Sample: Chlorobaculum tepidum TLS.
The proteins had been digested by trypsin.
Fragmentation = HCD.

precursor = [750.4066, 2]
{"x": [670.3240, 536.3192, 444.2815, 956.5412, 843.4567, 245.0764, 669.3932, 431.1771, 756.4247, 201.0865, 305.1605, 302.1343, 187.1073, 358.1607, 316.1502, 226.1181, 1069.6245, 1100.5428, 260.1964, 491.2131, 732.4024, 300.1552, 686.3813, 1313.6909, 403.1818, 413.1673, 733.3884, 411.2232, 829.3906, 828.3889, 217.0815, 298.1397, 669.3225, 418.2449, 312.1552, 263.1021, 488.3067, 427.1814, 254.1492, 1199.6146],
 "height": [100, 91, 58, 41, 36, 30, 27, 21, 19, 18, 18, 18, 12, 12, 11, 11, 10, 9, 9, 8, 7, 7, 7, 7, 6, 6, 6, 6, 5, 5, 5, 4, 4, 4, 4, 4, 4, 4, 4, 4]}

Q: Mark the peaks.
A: y2 at 260.1964 | y4 at 444.2815 | y6 at 669.3932 | y7 at 756.4247 | y8 at 843.4567 | y9 at 956.5412 | y10 at 1069.6245 | y12 at 1313.6909 | b2 at 187.1073 | b3 at 302.1343 | b4 at 431.1771 | b4-H2O at 413.1673 | a4 at 403.1818 | int. DEI at 358.1607

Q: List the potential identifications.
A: SVDEILSSPQPSLK, fairly high, 90%

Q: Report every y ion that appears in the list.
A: y2, y4, y6, y7, y8, y9, y10 and y12.

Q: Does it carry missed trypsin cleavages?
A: It has none.